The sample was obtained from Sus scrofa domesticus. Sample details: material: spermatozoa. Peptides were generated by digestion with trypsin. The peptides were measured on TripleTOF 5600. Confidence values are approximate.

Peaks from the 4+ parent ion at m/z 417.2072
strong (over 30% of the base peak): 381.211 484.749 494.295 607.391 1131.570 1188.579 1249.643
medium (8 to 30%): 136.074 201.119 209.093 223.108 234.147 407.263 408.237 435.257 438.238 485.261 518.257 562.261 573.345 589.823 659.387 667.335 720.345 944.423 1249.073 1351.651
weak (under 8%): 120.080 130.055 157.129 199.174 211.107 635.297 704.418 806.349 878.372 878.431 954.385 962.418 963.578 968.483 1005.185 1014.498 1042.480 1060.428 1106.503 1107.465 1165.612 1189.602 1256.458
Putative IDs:
- INSYGYGDHYIHVK - fairly high, 90%
Mods: none | Chemical formula: C77H108N20O22 | Theoretical neutral mass: 1664.7947 Da | Precursor mass error: +3.0 ppm | Neutral mass: 1664.800 Da
Annotated peaks: 1188.579: y10, 484.749: y8++, 1131.570: y9, 136.074: immonium Y, 1351.651: y11, 659.387: y5, 211.107: b2-NH3, 968.483: y8